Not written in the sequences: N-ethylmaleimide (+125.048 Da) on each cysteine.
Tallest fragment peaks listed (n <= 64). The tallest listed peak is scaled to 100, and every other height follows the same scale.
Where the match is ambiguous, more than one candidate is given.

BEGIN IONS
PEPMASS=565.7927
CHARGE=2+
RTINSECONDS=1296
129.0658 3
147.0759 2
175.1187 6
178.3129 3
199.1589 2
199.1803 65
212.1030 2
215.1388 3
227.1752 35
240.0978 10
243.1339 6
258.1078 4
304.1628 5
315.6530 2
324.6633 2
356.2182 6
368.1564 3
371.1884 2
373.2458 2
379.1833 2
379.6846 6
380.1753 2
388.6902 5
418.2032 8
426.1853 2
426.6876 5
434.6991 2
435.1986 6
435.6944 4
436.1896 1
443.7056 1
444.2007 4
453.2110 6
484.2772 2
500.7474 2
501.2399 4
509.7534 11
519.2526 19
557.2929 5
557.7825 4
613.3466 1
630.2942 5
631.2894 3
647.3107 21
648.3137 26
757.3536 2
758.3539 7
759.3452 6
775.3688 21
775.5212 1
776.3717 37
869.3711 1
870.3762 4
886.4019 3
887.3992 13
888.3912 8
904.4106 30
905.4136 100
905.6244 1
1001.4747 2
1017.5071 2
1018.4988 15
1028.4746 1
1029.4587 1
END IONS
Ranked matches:
  LLEQQTNER [firm]
Mods: none | Theoretical neutral mass: 1129.5728 Da | Explained intensity: 45%
Identified fragments: 199.1803 a2, 227.1752 b2, 904.4106 y7, 647.3107 y5, 775.3688 y6, 519.2526 y4, 240.0978 int(EQ-H2O), 418.2032 y3, 356.2182 b3, 243.1339 int(LE), 175.1187 y1, 304.1628 y2, 444.2007 y7-NH3^2, 258.1078 int(EQ), 501.2399 y4-H2O, 886.4019 y7-H2O, 215.1388 int(LE-CO), 379.1833 y6-H2O^2, 484.2772 b4, 757.3536 y6-H2O, 443.7056 y7-H2O^2

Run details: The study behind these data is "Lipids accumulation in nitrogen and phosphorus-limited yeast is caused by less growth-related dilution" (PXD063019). Organisms in this study: Yarrowia lipolytica and Rhodotorula toruloides. Experimental condition: strain: IFO0880; material: cells; method: label-free data-dependent acquisition, Orbitrap Fusion Lumos. Proteolysis was carried out with trypsin. MS2 fragmentation method: HCD.